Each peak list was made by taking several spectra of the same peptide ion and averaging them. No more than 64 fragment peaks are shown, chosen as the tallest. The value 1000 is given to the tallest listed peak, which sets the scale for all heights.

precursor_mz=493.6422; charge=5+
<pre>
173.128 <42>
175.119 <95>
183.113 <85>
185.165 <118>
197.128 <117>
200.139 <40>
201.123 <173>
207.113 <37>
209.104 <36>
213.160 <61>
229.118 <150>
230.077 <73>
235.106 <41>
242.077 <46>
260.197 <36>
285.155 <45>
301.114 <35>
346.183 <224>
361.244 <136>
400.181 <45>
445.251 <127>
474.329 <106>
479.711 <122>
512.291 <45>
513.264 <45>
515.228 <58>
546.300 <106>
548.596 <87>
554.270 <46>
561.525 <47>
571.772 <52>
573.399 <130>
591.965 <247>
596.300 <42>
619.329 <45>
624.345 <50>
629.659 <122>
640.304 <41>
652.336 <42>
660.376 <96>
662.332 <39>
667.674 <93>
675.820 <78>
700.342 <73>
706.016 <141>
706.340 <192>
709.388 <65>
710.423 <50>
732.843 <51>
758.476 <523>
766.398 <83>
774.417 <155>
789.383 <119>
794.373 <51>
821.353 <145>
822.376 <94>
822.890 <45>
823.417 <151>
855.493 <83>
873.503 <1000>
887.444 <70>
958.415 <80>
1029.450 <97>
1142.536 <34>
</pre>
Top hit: VGSDNLLM[+57.0215]INAHIAHDC[+57.0215]TVGNR (70%); [+57.0215]-VGSDNLLMINAHIAHDC[+57.0215]TVGNR (20%); VGSD[+57.0215]NLLMINAHIAHDC[+57.0215]TVGNR (5%)
Protein: Acyl-[acyl-carrier-protein]--UDP-N-acetylglucosamine O-acyltransferase (lpxA, P0A722)
Position in protein: 111-132
Organism: Escherichia coli
Explained peaks (best match): 175.119 y1 | 346.183 y3 | 445.251 y4 | 479.711 y8(2+) | 515.228 y9(2+) | 546.300 y5 | 571.772 y10(2+) | 640.304 y11(2+) | 675.820 y12(2+) | 732.843 y13(2+) | 789.383 y14(2+) | 821.353 y7 | 958.415 y8 | 1029.450 y9 | 1142.536 y10

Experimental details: Sample source (organism): Escherichia coli. How were the ions fragmented? By HCD.